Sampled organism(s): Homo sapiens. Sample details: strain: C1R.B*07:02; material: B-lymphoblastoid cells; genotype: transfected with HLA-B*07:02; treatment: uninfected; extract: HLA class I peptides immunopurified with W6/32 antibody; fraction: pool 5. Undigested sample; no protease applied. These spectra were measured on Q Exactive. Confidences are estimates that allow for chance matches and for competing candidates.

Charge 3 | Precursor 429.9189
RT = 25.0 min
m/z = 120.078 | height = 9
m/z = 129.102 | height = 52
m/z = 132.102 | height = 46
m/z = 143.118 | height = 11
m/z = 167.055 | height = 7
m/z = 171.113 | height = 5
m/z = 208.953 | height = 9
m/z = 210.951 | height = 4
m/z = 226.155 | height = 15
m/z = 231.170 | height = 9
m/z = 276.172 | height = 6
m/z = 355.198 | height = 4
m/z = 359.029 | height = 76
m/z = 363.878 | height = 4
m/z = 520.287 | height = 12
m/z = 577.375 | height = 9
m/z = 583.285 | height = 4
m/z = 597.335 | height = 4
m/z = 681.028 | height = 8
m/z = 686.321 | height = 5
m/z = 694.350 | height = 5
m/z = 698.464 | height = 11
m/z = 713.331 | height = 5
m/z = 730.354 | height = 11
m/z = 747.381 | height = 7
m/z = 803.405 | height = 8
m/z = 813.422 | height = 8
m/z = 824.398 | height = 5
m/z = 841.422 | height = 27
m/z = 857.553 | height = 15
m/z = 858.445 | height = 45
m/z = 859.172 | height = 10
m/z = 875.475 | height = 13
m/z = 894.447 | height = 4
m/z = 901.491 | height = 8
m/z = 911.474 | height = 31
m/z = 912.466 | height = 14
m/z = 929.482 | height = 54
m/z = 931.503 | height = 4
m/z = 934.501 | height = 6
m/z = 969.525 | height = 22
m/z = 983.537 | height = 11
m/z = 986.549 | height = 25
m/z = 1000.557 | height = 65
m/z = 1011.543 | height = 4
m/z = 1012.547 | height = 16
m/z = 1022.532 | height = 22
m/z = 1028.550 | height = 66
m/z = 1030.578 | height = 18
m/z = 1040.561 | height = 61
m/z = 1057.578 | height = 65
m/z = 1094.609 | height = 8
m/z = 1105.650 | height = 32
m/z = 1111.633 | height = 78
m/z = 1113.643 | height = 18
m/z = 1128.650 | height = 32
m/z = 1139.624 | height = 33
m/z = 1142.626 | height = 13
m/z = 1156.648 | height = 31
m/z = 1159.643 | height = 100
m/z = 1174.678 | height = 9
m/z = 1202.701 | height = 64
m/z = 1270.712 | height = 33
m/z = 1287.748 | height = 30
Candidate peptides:
1) KPKENNFKAVL | 0.99
Modifications: none
Formula: C59H98N16O16
Precursor mass error: +0.2 ppm
Bond coverage: 9 of 10
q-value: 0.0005
Source protein: RNA helicase aquarius (AQR, O60306)
Neutral mass: 1286.735 Da
Stretches of unproven order: E4-N5
Ions assigned: 132.102 is y1; 231.170 is y2; 577.375 is y5; 934.501 is y8; 1159.643 is y10; 226.155 is b2; 597.335 is b5; 858.445 is b7; 986.549 is b8; 1057.578 is b9; 1156.648 is b10; 1142.626 is y10-NH3; 694.350 is b6-NH3; 841.422 is b7-NH3; 969.525 is b8-NH3; 1040.561 is b9-NH3; 520.287 is b9-H2O++; 1139.624 is b10-NH3; 1128.650 is a10; 1287.748 is parent; 355.198 is int(PKE); 583.285 is int(PKENN); 730.354 is int(PKENNF); 120.078 is imm(F)